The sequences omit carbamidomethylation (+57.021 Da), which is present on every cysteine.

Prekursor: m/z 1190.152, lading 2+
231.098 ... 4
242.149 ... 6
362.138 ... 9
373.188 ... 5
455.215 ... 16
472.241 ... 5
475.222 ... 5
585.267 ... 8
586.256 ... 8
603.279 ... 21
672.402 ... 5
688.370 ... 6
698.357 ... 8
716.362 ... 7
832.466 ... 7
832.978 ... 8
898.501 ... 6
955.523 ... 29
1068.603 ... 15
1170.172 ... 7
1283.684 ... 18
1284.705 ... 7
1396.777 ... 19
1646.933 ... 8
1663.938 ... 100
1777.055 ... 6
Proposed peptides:
1. QITEMLPGILSQLGPEGLNQLK, probable, 90%
Modifications: none | Matched intensity: 91% | From protein: Transcription factor BTF3 (NEZAVI_LOCUS12639, A0A9P0MUR0) | Location: 93-114 | Protein's organism: Nezara viridula | Neutral mass: 2378.289 Da
Ion assignments: 231.098: TE internal; 242.149: b2; 362.138: TEM internal; 455.215: b4-NH3; 472.241: b4; 475.222: ITEM internal; 585.267: b5-H2O; 586.256: b5-NH3; 603.279: b5; 672.402: y6; 688.370: a6; 698.357: b6-H2O; 716.362: b6; 832.466: y16^2; 898.501: y8; 955.523: y9; 1068.603: y10; 1283.684: y12; 1396.777: y13; 1646.933: y16-NH3; 1663.938: y16

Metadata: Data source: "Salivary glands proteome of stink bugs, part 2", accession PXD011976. The sample originates from Nezara viridula. Recorded for this sample: material: salivary glands; sex and stage: mature female; extract: soluble protein extract, trypsin digest. Proteins were proteolysed with trypsin. The mass spectrometer was Q Exactive Plus.